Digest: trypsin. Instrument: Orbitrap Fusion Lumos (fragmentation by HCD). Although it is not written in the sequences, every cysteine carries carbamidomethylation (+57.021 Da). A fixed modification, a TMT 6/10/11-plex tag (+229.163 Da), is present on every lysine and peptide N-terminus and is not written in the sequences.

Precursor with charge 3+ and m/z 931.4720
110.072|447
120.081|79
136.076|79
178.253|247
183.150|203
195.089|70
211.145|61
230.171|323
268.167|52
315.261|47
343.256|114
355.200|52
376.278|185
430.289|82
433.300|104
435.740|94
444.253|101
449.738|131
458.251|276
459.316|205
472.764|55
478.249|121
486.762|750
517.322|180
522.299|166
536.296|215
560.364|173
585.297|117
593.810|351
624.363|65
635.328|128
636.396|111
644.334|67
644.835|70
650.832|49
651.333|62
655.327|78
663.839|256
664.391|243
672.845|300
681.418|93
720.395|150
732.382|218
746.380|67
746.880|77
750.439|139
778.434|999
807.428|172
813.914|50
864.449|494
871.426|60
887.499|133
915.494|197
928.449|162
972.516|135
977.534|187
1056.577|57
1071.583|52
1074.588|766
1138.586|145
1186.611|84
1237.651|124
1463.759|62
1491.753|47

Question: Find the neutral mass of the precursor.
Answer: 2791.394 Da [(m/z − 1.00728) × 3].

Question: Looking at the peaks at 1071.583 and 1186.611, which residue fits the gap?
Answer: The two peaks differ by 115.028; this matches aspartate (D), residue mass 115.027.

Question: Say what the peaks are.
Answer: 376.28 y1, 624.36 y3, 871.43 y5, 928.45 y6, 1138.59 y8, 651.33 y9++, 343.26 b1, 430.29 b2, 517.32 b3, 664.39 b4, 778.43 b5, 915.49 b6, 458.25 b6++, 972.52 b7, 486.76 b7++, 1071.58 b8, 536.30 b8++, 1186.61 b9, 593.81 b9++, 644.33 b10++, 672.85 b11++, 1491.75 b12, 746.38 b12++, 459.32 y2-CH4SO, 560.36 y3-CH4SO, 720.40 y4-CH4SO, 807.43 y5-CH4SO, 864.45 y6-CH4SO, 977.53 y7-CH4SO, 1074.59 y8-CH4SO, 1237.65 y9-CH4SO, 449.74 b6-NH3++, 478.25 b7-NH3++, 585.30 b9-NH3++, 635.33 b10-H2O++, 663.84 b11-H2O++, 315.26 a1, 636.40 a4, 750.44 a5, 887.50 a6, 1463.76 a12, 183.15 int PL-CO, 195.09 int HG, 211.15 int PL, 268.17 int PLG, 355.20 int PLGS, 110.07 imm H, 120.08 imm F, 136.08 imm Y, 230.17 tag ion, 644.84 b10++ iso1, 746.88 b12++ iso1

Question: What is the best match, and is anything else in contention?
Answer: LSSFNHGVDTGFYPLGSCTM(ox)K (prob. 0.99)

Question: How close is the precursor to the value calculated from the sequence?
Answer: The error is +8.1 ppm relative to the theoretical m/z of 931.4644.